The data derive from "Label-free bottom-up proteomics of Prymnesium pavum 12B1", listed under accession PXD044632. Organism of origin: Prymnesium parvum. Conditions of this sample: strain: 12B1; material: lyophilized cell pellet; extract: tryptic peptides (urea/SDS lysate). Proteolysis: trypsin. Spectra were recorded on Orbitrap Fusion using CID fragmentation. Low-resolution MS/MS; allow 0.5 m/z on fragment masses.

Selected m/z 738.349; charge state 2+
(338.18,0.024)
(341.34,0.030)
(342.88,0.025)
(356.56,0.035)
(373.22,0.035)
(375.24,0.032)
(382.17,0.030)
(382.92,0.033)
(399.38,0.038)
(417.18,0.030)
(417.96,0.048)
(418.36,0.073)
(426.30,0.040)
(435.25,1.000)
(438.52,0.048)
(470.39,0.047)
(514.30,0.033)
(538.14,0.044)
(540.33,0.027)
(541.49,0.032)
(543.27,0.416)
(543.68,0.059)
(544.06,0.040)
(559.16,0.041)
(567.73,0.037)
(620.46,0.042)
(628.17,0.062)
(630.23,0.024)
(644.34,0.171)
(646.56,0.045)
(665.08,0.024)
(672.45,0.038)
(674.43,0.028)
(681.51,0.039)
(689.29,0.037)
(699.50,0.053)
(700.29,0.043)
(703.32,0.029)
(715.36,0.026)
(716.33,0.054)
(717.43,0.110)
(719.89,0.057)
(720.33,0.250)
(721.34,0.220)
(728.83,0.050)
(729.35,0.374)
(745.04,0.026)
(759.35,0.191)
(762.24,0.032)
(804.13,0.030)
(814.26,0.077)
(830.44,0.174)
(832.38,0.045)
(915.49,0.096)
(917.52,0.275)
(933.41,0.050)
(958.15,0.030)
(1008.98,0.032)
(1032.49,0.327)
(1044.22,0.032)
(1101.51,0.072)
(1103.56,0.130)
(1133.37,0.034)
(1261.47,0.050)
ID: LTSAADSADTPAAER [0.99]
Elemental formula: C59H98N18O26 | Explained intensity: 44% | Bonds covered: 8 of 14 | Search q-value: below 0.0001 | Protein: SAP domain-containing protein (AB1Y20_000751, A0AB34K7J8) | Protein positions: 276-290
Assigned peaks:
543.27  y5+
729.35  precursor-H2O++
1032.49  y10+
917.52  y9+
759.35  y7+
830.44  y8+
644.34  y6+
1103.56  y11+
717.43  b8+
915.49  b10-H2O+
1101.51  b12+
933.41  b10+
832.38  b9+
426.30  b5-H2O+
373.22  b4+
375.24  y3+